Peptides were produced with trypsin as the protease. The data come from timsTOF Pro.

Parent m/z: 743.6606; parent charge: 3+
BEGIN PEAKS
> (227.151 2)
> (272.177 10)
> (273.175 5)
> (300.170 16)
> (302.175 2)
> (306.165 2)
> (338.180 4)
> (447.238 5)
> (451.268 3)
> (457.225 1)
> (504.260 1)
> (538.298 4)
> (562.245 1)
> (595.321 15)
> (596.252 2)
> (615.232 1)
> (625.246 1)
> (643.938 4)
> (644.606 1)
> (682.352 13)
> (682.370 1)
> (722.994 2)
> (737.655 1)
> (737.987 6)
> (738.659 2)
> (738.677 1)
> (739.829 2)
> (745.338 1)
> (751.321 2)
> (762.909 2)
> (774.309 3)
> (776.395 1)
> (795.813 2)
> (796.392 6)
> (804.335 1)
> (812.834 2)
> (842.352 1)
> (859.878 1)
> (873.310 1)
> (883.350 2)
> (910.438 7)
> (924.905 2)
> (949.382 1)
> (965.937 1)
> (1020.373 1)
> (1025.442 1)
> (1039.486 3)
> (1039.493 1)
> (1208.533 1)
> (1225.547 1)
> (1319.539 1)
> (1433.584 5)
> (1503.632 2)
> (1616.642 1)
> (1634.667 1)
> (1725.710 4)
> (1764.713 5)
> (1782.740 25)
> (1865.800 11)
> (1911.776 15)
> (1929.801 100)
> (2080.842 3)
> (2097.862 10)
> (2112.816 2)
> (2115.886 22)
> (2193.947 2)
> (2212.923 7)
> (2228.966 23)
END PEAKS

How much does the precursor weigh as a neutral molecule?
The calculation (m/z − 1.00728) × 3 returns 2227.960 Da.

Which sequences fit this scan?
LWFGTM(+15.99)HDGEENNSGSLYR (0.99)

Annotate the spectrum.
272.177 a2
300.170 b2
338.180 y2
447.238 b3
451.268 y3
504.260 b4
538.298 y4
595.321 y5
643.938 y17^3
682.352 y6
737.655 precursor-H2O^3
737.987 precursor-NH3^3
774.309 b13^2
796.392 y7
804.335 y14-NH3^2
812.834 y14^2
883.350 y16-NH3^2
910.438 y8
1039.486 y9
1208.533 y11-NH3
1225.547 y11
1319.539 b11
1433.584 b12
1616.642 b14-H2O
1634.667 b14
1725.710 y15
1764.713 y16-H2O
1782.740 y16
1865.800 y17-CH4SO
1911.776 y17-H2O
1929.801 y17
2097.862 y18-H2O
2115.886 y18
2228.966 precursor